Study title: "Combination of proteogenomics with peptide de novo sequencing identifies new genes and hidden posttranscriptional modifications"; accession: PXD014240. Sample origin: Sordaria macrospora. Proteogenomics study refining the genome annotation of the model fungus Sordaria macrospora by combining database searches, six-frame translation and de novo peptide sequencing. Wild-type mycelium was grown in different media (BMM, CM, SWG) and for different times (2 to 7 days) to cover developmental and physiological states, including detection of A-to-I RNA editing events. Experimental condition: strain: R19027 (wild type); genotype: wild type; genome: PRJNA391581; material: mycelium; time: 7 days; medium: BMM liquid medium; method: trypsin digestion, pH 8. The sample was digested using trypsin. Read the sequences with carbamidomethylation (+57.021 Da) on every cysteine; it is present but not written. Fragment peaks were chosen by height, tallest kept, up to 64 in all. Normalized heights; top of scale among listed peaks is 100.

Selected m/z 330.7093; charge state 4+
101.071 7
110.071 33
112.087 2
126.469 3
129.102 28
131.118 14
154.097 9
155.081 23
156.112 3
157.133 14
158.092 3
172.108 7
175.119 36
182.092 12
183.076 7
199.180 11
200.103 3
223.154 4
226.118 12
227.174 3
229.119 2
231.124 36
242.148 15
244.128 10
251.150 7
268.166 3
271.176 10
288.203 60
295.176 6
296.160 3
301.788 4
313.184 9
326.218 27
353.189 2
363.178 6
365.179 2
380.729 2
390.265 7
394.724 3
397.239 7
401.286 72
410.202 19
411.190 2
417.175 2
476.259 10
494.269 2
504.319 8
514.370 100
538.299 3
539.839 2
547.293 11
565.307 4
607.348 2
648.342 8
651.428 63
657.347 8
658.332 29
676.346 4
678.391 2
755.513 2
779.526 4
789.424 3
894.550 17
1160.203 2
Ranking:
#1 LQALDKHLILR - 99%
Elemental formula: C60H106N18O15
Monoisotopic mass: 1318.8085 Da
Mass error: -0.3 ppm
Protein: glutamate--tRNA ligase (SMACR_05130, A0A8S8ZMM9)
Species: Sordaria macrospora
Observed mass: 1318.808 Da
Stretches of unproven order: L1-Q2
Fragment annotation:
imm(Q) 101.071
imm(H) 110.071
imm(R-NH3) 112.087
y_1-NH3 158.092
int QA-CO 172.108
y_1 175.119
int LI-CO 199.180
int QA 200.103
int HL-CO 223.154
int LI 227.174
int LD 229.119
b_2 242.148
int DK 244.128
int HL 251.150
y_2-NH3 271.176
y_2 288.203
b_3-H2O 295.176
b_3-NH3 296.160
b_3 313.184
y_5²⁺ 326.218
y_6²⁺ 390.265
b_7-H2O²⁺ 394.724
y_3 401.286
int LDKH 494.269
y_8²⁺ 504.319
y_4 514.370
y_9²⁺ 539.839
y_5 651.428
y_6 779.526
b_7-NH3 789.424
y_7 894.550